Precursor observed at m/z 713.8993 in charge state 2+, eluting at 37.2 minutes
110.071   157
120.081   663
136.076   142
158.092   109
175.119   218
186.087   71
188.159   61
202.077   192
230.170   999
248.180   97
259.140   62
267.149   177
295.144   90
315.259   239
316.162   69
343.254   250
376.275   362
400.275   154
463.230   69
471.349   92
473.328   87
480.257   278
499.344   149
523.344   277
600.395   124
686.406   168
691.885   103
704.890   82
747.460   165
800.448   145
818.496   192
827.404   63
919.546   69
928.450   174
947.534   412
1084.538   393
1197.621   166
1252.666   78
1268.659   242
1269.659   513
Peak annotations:
230.170 tag ion
120.081 Imm-F
947.534 b7
1084.538 y10
480.257 y4
343.254 b1
315.259 a1
175.119 y1
818.496 b6
928.450 y8
747.460 b5
400.275 b2
499.344 b3
600.395 b4
158.092 y1-NH3
471.349 a3
704.890 p-H2O^2
1252.666 b10
463.230 y4-NH3
316.162 y3-NH3
919.546 a7
827.404 y7
259.140 y2-NH3
Leading candidate: [TMT6plex]-LGVTFAEFGTR
Conf.: very strong
Alternative assignments: none in contention
Mods: a TMT 6/10/11-plex tag on the N-terminus; Chemical formula: C63[13C]4H104N15[15N]O18; Precursor mass error: +1.5 ppm; Explained intensity: 63%; Backbone bonds with an ion: 8 of 10; Neutral mass: 1425.784 Da; Order not shown by the fragments: F8-T10

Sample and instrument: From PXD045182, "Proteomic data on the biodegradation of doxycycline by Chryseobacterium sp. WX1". Taxon: Chryseobacterium sp. P567. Enzyme: trypsin. The fragmentation method was HCD, and the measurements were made on Orbitrap Exploris 480.